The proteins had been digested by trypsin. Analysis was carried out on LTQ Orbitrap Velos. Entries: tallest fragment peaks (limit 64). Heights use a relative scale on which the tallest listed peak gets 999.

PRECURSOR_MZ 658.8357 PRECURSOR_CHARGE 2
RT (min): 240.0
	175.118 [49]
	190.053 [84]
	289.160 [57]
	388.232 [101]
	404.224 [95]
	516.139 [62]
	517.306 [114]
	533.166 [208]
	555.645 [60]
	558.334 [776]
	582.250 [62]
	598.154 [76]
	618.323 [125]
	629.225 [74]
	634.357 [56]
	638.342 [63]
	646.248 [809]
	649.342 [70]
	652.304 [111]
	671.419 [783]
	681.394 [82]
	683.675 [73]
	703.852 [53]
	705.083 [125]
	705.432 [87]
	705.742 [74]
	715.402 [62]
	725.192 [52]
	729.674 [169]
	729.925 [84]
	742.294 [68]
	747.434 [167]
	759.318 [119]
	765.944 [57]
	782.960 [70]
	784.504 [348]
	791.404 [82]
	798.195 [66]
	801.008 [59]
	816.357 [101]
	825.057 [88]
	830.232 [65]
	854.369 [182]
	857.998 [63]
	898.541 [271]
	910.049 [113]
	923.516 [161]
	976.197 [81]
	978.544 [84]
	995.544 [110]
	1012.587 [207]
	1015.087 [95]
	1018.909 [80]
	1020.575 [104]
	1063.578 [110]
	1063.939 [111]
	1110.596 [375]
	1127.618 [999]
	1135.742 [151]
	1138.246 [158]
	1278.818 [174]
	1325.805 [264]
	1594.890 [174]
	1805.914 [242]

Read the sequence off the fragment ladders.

From precursor m/z 658.8357 and charge 2+, the neutral mass comes to 1315.657 Da.

y ladder (C-terminus first), start = water + proton (19.018):
y1 175.118: +156.100 = R
y2 289.160: +114.042 = N
y3 388.232: +99.072 = V
y5 558.334: +170.102 = a gap, perhaps A + V, or G + L/I
y6 671.419: +113.085 = L/I
y7 784.504: +113.085 = L/I
y8 898.541: +114.037 = N
y9 1012.587: +114.046 = N
y10 1127.618: +115.031 = D
MH+ minus the last y ion: 189.05 = M(+15.99) with the terminal +42.01

b series, read from the N-terminus, starting from a proton (1.007):
b1 190.053: +189.046 = M(+15.99) with the terminal +42.01
b(n) 533.166: +343.113 = residues left unassigned
b(n) 646.248: +113.082 = L/I
b(n) 816.357: +170.109 = a gap, perhaps A + V, or G + L/I

Joining the ladders at b 816.357 and y 558.334: 57.02 = G
Joining the ladders at b 816.357 and y 388.232: 113.08 = L/I

The match is [Acetyl]-M[Oxidation]DNNLIGLVNR (calculated mass 1315.655 Da). The mass differences alone cannot distinguish L from I.

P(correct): 99%
Interpreted peaks: 175.118 (y1) | 289.160 (y2) | 388.232 (y3) | 558.334 (y5) | 671.419 (y6) | 784.504 (y7) | 898.541 (y8) | 1012.587 (y9) | 1127.618 (y10) | 190.053 (b1) | 533.166 (b4) | 646.248 (b5) | 816.357 (b7) | 995.544 (y9-NH3) | 1110.596 (y10-NH3) | 516.139 (b4-NH3) | 582.250 (b5-CH4SO) | 629.225 (b5-NH3) | 742.294 (b6-NH3)